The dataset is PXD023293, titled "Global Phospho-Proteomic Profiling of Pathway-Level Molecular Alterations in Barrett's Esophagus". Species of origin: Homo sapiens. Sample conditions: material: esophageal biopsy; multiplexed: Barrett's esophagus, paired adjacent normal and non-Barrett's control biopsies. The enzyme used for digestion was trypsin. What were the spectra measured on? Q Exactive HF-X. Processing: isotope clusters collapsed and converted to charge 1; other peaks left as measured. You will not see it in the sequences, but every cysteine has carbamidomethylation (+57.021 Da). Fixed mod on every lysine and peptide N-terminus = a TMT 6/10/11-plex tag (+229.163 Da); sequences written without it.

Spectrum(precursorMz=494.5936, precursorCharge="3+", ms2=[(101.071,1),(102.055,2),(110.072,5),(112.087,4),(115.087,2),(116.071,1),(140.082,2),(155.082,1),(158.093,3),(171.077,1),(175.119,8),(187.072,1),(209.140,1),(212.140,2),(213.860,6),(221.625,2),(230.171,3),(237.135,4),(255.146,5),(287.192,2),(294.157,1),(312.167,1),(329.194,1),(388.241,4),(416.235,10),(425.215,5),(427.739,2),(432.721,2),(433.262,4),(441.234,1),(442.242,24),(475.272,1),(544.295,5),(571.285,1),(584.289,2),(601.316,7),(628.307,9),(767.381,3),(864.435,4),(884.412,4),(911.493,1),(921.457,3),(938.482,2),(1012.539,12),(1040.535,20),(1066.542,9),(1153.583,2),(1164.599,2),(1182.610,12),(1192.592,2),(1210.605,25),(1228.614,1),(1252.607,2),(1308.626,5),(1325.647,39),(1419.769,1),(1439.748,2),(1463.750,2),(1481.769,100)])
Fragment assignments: y1 +R (175.119); y3 +GP (329.194); y4 +P[Oxidation] (442.242); y4^2 (221.625); y5 +E (571.285); y6 +G (628.307); y8^2 +PR (441.234); y9 +G (938.482); y10 +Q (1066.542); b1 +G (287.192); b2 +E (416.235); b3 +Q (544.295); b4 +G (601.316); b6^2 +PR (427.739); b7 +G (911.493); b8 +E (1040.535); b9 +P[Oxidation] (1153.583); b10 +G (1210.605); y1-NH3 (158.093); y2-NH3 (255.146); y3-NH3 (312.167); y4-NH3 (425.215); y7-NH3 (767.381); y8-NH3 (864.435); y8-NH3^2 (432.721); y9-NH3 (921.457); b4-NH3 (584.289); b10-H2O (1192.592); a2 (388.241); a8 (1012.539); a10 (1182.610); precursor (1481.769); GP internal (155.082); P[Oxidation]G internal (171.077); GE internal (187.072); immonium Q (101.071); immonium E (102.055); immonium R-NH3 (112.087); cleaved tag (230.171)
Leading candidate: GEQGPRGEP[Oxidation]GPR [probable]
Monoisotopic mass: 1480.7585 Da
Error: +0.3 ppm
Backbone bonds with an ion: 10 of 11
Source protein: Collagen alpha-1(VIII) chain (COL8A1, P27658)
Residues: 118-129
Organism: Homo sapiens
Neutral mass: 1480.759 Da